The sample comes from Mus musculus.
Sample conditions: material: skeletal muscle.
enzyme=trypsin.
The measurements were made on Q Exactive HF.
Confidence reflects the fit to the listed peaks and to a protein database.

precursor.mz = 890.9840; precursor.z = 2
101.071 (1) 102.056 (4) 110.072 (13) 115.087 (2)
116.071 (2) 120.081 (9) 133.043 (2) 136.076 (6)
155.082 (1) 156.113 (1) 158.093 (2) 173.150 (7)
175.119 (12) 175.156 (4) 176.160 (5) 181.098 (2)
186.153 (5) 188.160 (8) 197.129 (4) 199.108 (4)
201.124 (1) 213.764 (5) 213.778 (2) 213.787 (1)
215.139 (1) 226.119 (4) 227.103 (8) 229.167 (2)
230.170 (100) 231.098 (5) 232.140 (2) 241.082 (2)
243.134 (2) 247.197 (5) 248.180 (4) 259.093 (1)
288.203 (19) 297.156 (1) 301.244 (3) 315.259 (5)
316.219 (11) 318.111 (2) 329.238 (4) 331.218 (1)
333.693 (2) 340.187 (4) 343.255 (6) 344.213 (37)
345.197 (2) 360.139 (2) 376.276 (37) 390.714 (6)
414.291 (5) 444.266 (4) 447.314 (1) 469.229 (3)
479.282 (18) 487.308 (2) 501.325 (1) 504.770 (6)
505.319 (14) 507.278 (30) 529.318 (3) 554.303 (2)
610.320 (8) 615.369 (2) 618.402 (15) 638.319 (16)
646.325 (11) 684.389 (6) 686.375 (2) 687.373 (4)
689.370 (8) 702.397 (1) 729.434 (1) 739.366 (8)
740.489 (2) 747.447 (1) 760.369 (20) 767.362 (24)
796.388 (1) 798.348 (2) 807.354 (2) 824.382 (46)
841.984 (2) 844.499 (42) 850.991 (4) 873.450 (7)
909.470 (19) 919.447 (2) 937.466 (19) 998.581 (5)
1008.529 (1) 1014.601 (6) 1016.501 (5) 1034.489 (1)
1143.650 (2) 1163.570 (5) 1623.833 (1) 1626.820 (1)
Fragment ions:
102.056: immonium E
136.076: immonium Y
199.108: internal PE-28
215.139: internal EL-28
227.103: internal PE
230.170: intact tag
243.134: internal EL
316.219: a1
318.111: internal MEG
340.187: internal LPE
344.213: b1
376.276: y1
469.229: internal PELE
479.282: a2
487.308: y2-18
505.319: y2
507.278: b2
610.320: a3
618.402: y3
638.319: b3
729.434: y4-18
739.366: a4
747.447: y4
767.362: b4
796.388: a5
807.354: b5-17
824.382: b5
844.499: y5
909.470: a6
937.466: b6
1014.601: y7
1016.501: b7-18
1143.650: y8
1163.570: b8
Call: [+229.1629]-NYMEGLPELEK[+229.1629], confident
Molecular formula: C74[13C]8H131N15[15N]2O24S | Calculated monoisotopic mass: 1779.9483 Da | Precursor mass error: +2.9 ppm | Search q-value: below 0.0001 | Protein: Mitogen-activated protein kinase 12 (Mapk12, O08911) | Measured neutral mass: 1779.953 Da | Stretches of unproven order: none
Further peaks fit a co-eluting peptide: [+229.1629]-VDSDNLC[+57.0215]TEEIFPTEGAGTDLR/3 at m/z 890.09, with y1 175.119, y2 288.203, b2 444.266, b4 646.325, b5 760.369, b6 873.450, y9 919.447